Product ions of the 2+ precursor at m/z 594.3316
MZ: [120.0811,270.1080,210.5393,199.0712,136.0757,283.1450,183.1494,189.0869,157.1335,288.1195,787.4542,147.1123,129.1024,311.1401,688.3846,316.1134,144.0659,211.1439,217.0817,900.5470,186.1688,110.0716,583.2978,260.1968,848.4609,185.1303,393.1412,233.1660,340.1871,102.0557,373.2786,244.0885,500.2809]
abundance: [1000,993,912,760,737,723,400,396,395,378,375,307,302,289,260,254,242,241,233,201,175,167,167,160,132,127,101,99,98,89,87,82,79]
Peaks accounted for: 102.0557 imm E; 129.1024 y1-H2O; 147.1123 y1; 189.0869 a2; 199.0712 b2-H2O; 217.0817 b2; 260.1968 y2; 270.1080 b3-H2O; 288.1195 b3; 316.1134 internal-DEA; 373.2786 y3; 688.3846 y6; 787.4542 y7; 900.5470 y8
What it could be: {"DTALVDEALLK": 0.99}
Chemical formula: C52H90N12O19
Monoisotopic mass: 1186.6445 Da
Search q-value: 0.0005
Protein match: PTS system N-acetylglucosamine-specific EIICB component (nagP, O34521)
Measured neutral mass: 1186.649 Da

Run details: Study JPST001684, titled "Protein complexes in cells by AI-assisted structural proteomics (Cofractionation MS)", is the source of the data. In terms of species, the sample is from Bacillus subtilis subsp. subtilis str. 168. Proteolytic enzyme: trypsin. Measurements were performed with Q Exactive as the instrument.